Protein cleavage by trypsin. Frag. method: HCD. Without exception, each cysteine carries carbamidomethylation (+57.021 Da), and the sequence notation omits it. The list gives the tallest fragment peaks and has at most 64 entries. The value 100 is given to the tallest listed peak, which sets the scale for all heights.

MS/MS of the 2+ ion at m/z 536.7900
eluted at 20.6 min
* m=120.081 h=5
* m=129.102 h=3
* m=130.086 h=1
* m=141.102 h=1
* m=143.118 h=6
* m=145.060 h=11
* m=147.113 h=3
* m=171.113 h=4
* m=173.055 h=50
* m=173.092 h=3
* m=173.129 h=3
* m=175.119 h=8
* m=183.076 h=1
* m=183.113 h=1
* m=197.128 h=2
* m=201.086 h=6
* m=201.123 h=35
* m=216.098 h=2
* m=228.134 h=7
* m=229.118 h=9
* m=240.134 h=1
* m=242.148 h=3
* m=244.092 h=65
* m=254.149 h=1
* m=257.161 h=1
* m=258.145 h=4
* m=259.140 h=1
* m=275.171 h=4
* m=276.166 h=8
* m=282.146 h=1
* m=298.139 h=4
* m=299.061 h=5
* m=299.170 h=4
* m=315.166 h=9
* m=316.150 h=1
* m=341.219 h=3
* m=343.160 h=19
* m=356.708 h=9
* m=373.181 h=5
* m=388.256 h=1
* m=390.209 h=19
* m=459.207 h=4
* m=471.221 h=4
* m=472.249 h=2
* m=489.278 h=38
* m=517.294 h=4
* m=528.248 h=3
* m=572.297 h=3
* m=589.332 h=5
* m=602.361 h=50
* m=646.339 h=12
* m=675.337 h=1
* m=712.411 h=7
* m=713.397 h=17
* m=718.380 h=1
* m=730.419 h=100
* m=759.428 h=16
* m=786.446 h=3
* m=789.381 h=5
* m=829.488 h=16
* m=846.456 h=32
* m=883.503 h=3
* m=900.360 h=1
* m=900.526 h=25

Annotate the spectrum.
175.119 [y1 +R], 276.166 [y2 +T], 390.209 [y3 +N], 489.278 [y4 +V], 602.361 [y5 +L], 730.419 [y6 +Q], 829.488 [y7 +V], 900.526 [y8 +A], 173.055 [b1 +[+43.0058]-E], 244.092 [b2 +A], 343.160 [b3 +V], 471.221 [b4 +Q], 259.140 [y2-NH3], 373.181 [y3-NH3], 472.249 [y4-NH3], 712.411 [y6-H2O], 713.397 [y6-NH3], 356.708 [y6-H2O++], 883.503 [y8-NH3], 145.060 [a1], 216.098 [a2], 315.166 [a3], 143.118 [int. AV-CO], 171.113 [int. AV], 228.134 [int. VQ], 242.148 [int. QL], 299.170 [int. AVQ], 341.219 [int. VQL]

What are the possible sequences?
* [+43.0058]-EAVQLVNTR, probability 99%

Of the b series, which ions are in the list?
b1, b2, b3 and b4.

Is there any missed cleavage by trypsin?
Count: 0.

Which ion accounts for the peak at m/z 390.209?
The peak at m/z 390.209 is assigned to y3, which represents the last 3 residues (NTR), charge 1+.

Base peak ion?
What appears at m/z 730.419 is y6, namely the last 6 residues (QLVNTR), charge 1+.